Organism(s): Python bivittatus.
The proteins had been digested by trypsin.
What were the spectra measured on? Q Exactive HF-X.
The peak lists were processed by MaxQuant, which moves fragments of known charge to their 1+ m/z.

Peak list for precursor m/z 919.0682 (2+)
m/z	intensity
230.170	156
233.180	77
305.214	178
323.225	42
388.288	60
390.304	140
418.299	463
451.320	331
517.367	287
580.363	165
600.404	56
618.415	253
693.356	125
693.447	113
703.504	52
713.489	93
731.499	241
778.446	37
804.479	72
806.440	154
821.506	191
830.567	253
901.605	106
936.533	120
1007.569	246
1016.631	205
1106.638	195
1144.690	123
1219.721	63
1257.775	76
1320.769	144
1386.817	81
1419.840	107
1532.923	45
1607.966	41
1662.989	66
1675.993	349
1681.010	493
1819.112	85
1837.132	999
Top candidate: (tmtpro)-LVTIVADQLEK(tmtpro)
Confidence: 0.99
Elemental formula: C71[13C]14H147N15[15N]4O24 | Backbone bonds with an ion: 10 of 10 | From protein: UDP-N-acetylglucosamine--peptide N-acetylglucosaminyltransferase 110 kDa subunit (OGT, A0A9F2KWH6) | Organism: Python bivittatus | Residues whose order the peaks leave open: none
Peak assignments: 305.21 -> tag ion; 390.30 -> a1; 418.30 -> b1; 451.32 -> y1; 517.37 -> b2; 580.36 -> y2; 600.40 -> b3-H2O; 618.42 -> b3; 693.45 -> y3; 703.50 -> a4; 713.49 -> b4-H2O; 731.50 -> b4; 804.48 -> y4-NH3; 821.51 -> y4; 830.57 -> b5; 901.61 -> b6; 936.53 -> y5; 1007.57 -> y6; 1016.63 -> b7; 1106.64 -> y7; 1144.69 -> b8; 1219.72 -> y8; 1257.78 -> b9; 1320.77 -> y9; 1386.82 -> b10; 1419.84 -> y10; 1837.13 -> p